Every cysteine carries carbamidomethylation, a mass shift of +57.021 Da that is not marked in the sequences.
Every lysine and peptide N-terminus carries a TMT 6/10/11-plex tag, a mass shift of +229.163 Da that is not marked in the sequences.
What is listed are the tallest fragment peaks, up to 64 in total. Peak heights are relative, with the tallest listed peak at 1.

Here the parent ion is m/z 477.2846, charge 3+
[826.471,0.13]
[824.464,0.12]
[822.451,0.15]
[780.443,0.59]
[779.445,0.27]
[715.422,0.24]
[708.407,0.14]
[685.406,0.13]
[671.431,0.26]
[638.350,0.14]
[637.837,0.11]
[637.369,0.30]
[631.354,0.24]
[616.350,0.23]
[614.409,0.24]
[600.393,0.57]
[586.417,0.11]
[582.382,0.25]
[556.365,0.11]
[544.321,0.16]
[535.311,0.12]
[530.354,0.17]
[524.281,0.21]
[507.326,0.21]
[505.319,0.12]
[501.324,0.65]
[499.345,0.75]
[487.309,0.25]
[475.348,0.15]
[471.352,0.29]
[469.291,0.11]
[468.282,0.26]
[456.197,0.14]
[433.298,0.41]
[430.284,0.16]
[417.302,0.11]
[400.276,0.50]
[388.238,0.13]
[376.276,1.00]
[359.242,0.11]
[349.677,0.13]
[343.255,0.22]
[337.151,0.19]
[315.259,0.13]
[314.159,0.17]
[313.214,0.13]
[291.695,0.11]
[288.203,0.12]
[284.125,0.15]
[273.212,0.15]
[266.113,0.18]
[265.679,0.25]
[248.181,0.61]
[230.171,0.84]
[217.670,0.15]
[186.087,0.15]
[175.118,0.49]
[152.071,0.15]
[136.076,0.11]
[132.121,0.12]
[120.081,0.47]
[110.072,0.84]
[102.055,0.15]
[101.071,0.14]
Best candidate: LTGLGQSNAALR (prob. 99%)
Share of listed intensity explained: 24%
Backbone bonds with an ion: 9 of 11
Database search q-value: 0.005
Explained peaks: {"imm. Q": 101.071, "y(1)": 175.118, "intact tag": 230.171, "y(2)": 288.203, "a(1)": 315.259, "b(1)": 343.255, "y(3)": 359.242, "b(3)": 501.324, "y(5)": 544.321, "a(4)": 586.417, "b(4)": 614.409, "y(6)": 631.354, "b(5)": 671.431, "precursor²⁺": 715.422}

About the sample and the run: The analysed material came from Rattus norvegicus. Adenohypophysis lysed in 8 M urea, reduced, alkylated, trypsin digested, TMT labelled, high-pH reverse-phase fractionated, IMAC phosphopeptide enrichment; EASY-nLC 1200 nanoLC coupled to Q Exactive HF-X, DDA, MaxQuant. Conditions of this sample: material: adenohypophysis; multiplexed conditions: negative control and GnRH (gonadorelin) treated. enzyme=trypsin. The method of fragmentation was HCD.